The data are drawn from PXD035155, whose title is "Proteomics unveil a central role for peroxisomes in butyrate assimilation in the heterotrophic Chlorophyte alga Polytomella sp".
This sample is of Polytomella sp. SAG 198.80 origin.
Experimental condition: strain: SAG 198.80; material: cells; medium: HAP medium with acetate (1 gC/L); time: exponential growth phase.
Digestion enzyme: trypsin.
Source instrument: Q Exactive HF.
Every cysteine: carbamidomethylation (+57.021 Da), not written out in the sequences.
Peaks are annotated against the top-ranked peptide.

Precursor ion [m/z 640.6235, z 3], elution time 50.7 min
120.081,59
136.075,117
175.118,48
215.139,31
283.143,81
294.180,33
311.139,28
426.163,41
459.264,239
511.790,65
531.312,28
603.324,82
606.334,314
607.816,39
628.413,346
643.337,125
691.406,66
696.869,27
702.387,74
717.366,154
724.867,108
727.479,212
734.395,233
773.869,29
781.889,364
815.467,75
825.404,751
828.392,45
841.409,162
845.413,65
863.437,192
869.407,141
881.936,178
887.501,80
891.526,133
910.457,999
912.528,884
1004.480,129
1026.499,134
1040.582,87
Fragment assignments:
120.081	F immonium
136.075	Y immonium
175.118	y1
283.143	a2
311.139	b2
426.163	internal FYD
459.264	y4
606.334	y5
717.366	y6-NH3
734.395	y6
863.437	y7
1026.499	y8
Match: YFYDFSAYEQFGLNR [99%]
PTMs: none
Chemical formula: C92H118N20O26
Backbone bonds with an ion: 7 of 14
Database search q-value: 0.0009
Protein match: Mitochondrial ATP synthase subunit ASA9 (E6PBK9)
Protein positions: 14-28
Neutral mass: 1918.849 Da
Residues the ladder does not order: Y1-F2, Y3-A7, G12-N14